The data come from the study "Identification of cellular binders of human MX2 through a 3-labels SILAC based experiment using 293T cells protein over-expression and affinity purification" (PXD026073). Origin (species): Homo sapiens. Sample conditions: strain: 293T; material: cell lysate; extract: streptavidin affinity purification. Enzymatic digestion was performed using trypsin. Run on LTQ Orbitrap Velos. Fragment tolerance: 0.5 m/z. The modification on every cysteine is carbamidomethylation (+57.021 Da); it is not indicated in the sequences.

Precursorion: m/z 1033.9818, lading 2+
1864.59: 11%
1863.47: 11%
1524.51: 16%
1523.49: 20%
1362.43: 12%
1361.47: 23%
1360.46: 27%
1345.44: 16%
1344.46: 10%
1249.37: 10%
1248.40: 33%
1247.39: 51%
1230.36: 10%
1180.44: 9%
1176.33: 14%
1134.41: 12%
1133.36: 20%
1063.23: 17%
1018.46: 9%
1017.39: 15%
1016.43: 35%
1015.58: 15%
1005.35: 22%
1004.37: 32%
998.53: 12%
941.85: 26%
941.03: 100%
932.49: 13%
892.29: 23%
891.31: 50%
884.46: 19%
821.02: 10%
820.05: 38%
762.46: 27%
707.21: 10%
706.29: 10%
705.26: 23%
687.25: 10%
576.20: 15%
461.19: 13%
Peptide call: ADLEDYLNELWEDKEGK (0.99)
PTMs: none
Theoretical neutral mass: 2065.9480 Da
Matched intensity: 82%
Bonds covered: 13 of 16
Cleavage: one end was not made by the enzyme
Peak annotations:
1864.59: 11% b15+i
1863.47: 11% b15
1524.51: 16% y12+i
1523.49: 20% y12
1362.43: 12% unassigned
1361.47: 23% y11+i
1360.46: 27% y11
1345.44: 16% b11-17
1344.46: 10% b11-18
1249.37: 10% unassigned
1248.40: 33% y10+i
1247.39: 51% y10
1230.36: 10% y10-17
1180.44: 9% unassigned
1176.33: 14% b10
1134.41: 12% y9+i
1133.36: 20% y9
1063.23: 17% b9
1018.46: 9% unassigned
1017.39: 15% unassigned
1016.43: 35% unassigned
1015.58: 15% unassigned
1005.35: 22% y8+i
1004.37: 32% y8
998.53: 12% y16^2
941.85: 26% unassigned
941.03: 100% y15^2
932.49: 13% unassigned
892.29: 23% y7+i
891.31: 50% y7
884.46: 19% y14^2
821.02: 10% unassigned
820.05: 38% b7 or y13^2
762.46: 27% y12^2
707.21: 10% b6
706.29: 10% y6+i
705.26: 23% y6
687.25: 10% y6-18
576.20: 15% y5
461.19: 13% y4